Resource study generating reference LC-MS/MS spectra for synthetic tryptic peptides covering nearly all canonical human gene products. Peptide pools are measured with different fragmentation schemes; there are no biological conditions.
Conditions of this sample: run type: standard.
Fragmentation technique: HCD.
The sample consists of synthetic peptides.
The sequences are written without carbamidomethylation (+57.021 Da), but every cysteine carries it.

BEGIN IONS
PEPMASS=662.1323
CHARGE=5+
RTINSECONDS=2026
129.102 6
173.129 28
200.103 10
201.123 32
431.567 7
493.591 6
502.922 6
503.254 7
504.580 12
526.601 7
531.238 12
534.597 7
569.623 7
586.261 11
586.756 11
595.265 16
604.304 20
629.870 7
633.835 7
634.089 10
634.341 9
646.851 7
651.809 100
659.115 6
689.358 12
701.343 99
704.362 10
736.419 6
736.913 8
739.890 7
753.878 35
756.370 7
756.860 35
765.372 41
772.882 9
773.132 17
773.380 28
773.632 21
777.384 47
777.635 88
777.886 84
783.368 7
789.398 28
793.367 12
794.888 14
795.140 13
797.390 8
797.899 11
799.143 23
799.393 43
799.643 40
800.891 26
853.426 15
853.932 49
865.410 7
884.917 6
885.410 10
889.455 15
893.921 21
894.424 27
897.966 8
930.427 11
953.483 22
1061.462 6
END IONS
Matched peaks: [(793.367, "y7"), (930.427, "y8"), (1061.462, "y9"), (531.238, "y9^2"), (595.265, "y10^2"), (651.809, "y11^2"), (701.343, "y12^2"), (765.372, "y13^2"), (800.891, "y14^2"), (865.410, "y15^2"), (893.921, "y16^2"), (201.123, "b2"), (704.362, "b12^2"), (853.932, "b15^2"), (569.623, "b15^3"), (889.455, "b16^2"), (953.483, "b17^2"), (129.102, "y1-H2O"), (586.261, "y10-H2O^2"), (586.756, "y10-NH3^2"), (756.370, "y13-H2O^2"), (756.860, "y13-NH3^2"), (884.917, "y16-H2O^2"), (885.410, "y16-NH3^2"), (173.129, "a2"), (200.103, "internal AQ"), (894.424, "y16^2 13C")]
Candidate: ISPFTKSEKPEYIGEAQVLQMHSSQNTEK (prob. 0.90)
Chemical formula: C144H228N38O49S
Calculated mass: 3305.6238 Da
Backbone bonds with an ion: 12 of 28
Neutral mass: 3305.625 Da
Order taken from the database: I1-S2, P3-Y12, S23-K29